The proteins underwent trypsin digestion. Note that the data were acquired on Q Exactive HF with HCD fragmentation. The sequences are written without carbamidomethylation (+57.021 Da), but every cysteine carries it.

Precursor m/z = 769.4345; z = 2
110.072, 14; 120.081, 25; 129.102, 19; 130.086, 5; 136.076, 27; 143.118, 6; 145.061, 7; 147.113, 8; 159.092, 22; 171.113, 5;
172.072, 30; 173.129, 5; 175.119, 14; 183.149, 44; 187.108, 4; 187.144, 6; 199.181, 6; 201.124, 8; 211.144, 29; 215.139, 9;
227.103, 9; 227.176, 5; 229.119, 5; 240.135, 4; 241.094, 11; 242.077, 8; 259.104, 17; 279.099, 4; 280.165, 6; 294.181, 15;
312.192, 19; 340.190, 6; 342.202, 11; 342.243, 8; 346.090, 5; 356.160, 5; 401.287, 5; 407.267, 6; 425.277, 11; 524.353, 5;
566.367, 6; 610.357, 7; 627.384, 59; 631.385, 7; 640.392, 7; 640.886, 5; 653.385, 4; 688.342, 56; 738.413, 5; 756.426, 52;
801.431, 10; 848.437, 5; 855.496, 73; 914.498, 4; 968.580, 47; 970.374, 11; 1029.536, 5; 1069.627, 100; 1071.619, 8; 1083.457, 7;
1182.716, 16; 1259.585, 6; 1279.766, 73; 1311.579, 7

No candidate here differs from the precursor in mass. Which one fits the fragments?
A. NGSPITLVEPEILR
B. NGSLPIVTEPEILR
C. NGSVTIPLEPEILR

Answer: A
The counts of b and y ions that match are 13 for A, 9 for B and 8 for C.

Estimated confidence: high
Annotated peaks:
y1	175.119
y3	401.287
y5	627.384
y6	756.426
y7	855.496
y8	968.580
y9	1069.627
y10	1182.716
y11	1279.766
y11^2+	640.392
b2	172.072
b3	259.104
b4	356.160
y5-NH3	610.357
y6-H2O	738.413
y11-H2O^2+	631.385
b3-H2O	241.094
b3-NH3	242.077
internal GS	145.061
internal PI-CO	183.149
internal IT-CO	187.144
internal IL-CO	199.181
internal VE-CO	201.124
internal PI	211.144
internal IT	215.139
internal EP	227.103
internal IL	227.176
internal VE	229.119
internal PIT-H2O	294.181
internal PIT	312.192
internal PEI	340.190
internal LVE	342.202
internal PITL	425.277
internal PITLVE	653.385